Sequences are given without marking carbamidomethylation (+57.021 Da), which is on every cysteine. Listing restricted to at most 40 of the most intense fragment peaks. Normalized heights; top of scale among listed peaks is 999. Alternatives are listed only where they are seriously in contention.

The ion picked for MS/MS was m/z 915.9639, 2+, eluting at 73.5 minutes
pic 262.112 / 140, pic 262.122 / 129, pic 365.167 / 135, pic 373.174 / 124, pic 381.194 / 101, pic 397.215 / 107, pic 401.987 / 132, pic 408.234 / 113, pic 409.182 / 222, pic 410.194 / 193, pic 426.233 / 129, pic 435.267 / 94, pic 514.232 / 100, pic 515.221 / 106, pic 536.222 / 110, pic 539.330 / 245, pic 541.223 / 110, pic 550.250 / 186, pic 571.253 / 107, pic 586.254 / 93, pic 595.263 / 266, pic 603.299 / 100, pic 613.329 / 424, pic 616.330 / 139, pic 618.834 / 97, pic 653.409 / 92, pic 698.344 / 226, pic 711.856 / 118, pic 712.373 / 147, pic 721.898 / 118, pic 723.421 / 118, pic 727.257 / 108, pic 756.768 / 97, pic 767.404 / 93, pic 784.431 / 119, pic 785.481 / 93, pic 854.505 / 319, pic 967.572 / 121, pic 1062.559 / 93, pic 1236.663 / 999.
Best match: FNFWPDATEALLHAAK
P(correct): 90%
Other possibilities: nothing close
Formula: C87H123N21O23
Theoretical neutral mass: 1829.9101 Da
Species: Chlamydomonas reinhardtii
Observed mass: 1829.913 Da
Stretches of unproven order: F1-N2, P5-L11, L12-K16
Labelled peaks:
pic 262.112 / 140 unassigned, pic 262.122 / 129 b2, pic 365.167 / 135 unassigned, pic 373.174 / 124 ATEA internal, pic 381.194 / 101 a3, pic 397.215 / 107 unassigned, pic 401.987 / 132 unassigned, pic 408.234 / 113 y4-18, pic 409.182 / 222 b3, pic 410.194 / 193 unassigned, pic 426.233 / 129 unassigned, pic 435.267 / 94 unassigned, pic 514.232 / 100 unassigned, pic 515.221 / 106 unassigned, pic 536.222 / 110 unassigned, pic 539.330 / 245 y5, pic 541.223 / 110 unassigned, pic 550.250 / 186 unassigned, pic 571.253 / 107 unassigned, pic 586.254 / 93 unassigned, pic 595.263 / 266 b4, pic 603.299 / 100 unassigned, pic 613.329 / 424 unassigned, pic 616.330 / 139 unassigned, pic 618.834 / 97 y12(2+), pic 653.409 / 92 unassigned, pic 698.344 / 226 unassigned, pic 711.856 / 118 unassigned, pic 712.373 / 147 unassigned, pic 721.898 / 118 unassigned, pic 723.421 / 118 unassigned, pic 727.257 / 108 unassigned, pic 756.768 / 97 unassigned, pic 767.404 / 93 unassigned, pic 784.431 / 119 unassigned, pic 785.481 / 93 unassigned, pic 854.505 / 319 unassigned, pic 967.572 / 121 unassigned, pic 1062.559 / 93 unassigned, pic 1236.663 / 999 y12.

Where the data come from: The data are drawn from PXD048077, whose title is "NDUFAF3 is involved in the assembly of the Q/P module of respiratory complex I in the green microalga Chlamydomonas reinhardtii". Sample: Chlamydomonas reinhardtii. The sample: material: purified mitochondria; extract: immunoprecipitation eluate. Proteins were cut into peptides with trypsin. The experiment used Q Exactive as its mass spectrometer.